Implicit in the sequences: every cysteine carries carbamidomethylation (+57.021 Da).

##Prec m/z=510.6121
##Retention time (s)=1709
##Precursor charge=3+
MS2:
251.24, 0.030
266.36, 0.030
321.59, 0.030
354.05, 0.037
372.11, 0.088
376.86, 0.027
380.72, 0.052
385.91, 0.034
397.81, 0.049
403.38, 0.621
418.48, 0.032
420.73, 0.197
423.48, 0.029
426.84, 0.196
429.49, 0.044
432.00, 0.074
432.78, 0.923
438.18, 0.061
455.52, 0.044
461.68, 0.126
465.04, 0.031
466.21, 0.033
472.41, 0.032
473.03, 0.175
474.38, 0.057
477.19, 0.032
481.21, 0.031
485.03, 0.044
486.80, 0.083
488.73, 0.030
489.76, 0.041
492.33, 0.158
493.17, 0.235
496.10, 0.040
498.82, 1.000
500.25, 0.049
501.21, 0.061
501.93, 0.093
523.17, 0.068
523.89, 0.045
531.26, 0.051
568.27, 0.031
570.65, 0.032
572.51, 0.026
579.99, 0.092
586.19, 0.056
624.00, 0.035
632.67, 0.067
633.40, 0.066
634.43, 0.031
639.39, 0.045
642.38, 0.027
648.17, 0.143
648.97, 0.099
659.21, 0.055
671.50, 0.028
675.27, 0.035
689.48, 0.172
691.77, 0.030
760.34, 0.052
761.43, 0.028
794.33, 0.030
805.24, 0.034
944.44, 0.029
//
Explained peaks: 403.38 is y3 +HLK(+6), 531.26 is y4 +Q, 659.21 is y5 +Q, 760.34 is y6 +T, 944.44 is y8 +PS, 473.03 is y8(2+), 579.99 is y10(2+) +IT, 648.17 is y11(2+) +H, 432.78 is y11(3+), 461.68 is y12(3+) +S, 372.11 is b3 +FSH, 586.19 is b5 +IT, 689.48 is b12(2+), 761.43 is y6 13C
Proposed peptide: FSHITPSTQQHLK(+6)
How sure: near certain
Lower-ranked matches: none in contention
Modified residues: a heavy SILAC label on K13
Molecular formula: C62[13C]6H106N20O20
Theoretical neutral mass: 1528.8094 Da
Intensity explained: 41%
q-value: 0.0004
Taxon: Mus musculus
Neutral mass: 1528.814 Da
Residues whose order the peaks leave open: I4-T5, P6-S7, H11-L12

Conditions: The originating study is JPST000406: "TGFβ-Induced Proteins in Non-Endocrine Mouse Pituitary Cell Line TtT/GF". Sample from Mus musculus. Sample conditions: strain: TtT/GF; material: cultured cells; silac mix: vehicle (light) and SB431542 TGFβ receptor I inhibitor (heavy); fraction: fraction 21. The sample was digested using trypsin. Source instrument: LTQ Orbitrap. Fragment m/z values are accurate only to about 0.5.